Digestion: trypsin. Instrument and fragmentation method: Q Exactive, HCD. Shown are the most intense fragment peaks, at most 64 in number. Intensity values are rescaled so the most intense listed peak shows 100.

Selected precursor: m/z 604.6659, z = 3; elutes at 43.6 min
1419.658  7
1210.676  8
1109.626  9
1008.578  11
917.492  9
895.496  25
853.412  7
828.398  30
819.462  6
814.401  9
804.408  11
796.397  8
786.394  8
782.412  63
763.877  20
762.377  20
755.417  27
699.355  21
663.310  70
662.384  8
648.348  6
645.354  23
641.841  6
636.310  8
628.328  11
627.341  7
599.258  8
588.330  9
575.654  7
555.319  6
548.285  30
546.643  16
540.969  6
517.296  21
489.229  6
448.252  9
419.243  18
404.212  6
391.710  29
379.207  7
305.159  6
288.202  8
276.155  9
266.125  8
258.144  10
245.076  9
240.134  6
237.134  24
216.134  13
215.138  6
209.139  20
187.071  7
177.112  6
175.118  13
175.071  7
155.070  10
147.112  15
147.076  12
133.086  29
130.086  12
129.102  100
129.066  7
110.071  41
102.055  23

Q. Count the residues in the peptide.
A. 16 residues long.

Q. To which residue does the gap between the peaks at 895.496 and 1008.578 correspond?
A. Peak-to-peak difference 113.082; matches leucine or isoleucine (L/I), residue mass 113.084.

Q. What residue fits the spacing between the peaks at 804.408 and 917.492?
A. The separation is 113.084, consistent with leucine or isoleucine (L/I) at residue mass 113.084.

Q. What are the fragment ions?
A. [(147.11, "y1 +K"), (276.16, "y2 +E"), (404.21, "y3 +Q"), (517.30, "y4 +L"), (645.35, "y5 +Q"), (782.41, "y6 +H"), (391.71, "y6^2"), (895.50, "y7 +I"), (448.25, "y7^2"), (1008.58, "y8 +L"), (1109.63, "y9 +T"), (555.32, "y9^2"), (1210.68, "y10 +T"), (662.38, "y11^2 +L"), (755.42, "y13^2 +GE"), (819.46, "y14^2 +K"), (546.64, "y14^3"), (575.65, "y15^3 +S"), (175.07, "b2 +SS"), (489.23, "b5 +KGE"), (804.41, "b8 +LTT"), (917.49, "b9 +L"), (648.35, "b12^2 +IHQ"), (129.10, "y1-18"), (130.09, "y1-17"), (258.14, "y2-18"), (627.34, "y5-18"), (628.33, "y5-17"), (786.39, "b8-18"), (147.08, "a2"), (187.07, "int(GE)"), (215.14, "int(LT)"), (216.13, "int(SK)"), (266.13, "int(HQ)"), (379.21, "int(IHQ)"), (102.06, "Imm-E"), (110.07, "Imm-H")]

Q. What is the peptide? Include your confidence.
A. SSKGELTTLIHQLQEK
How sure: high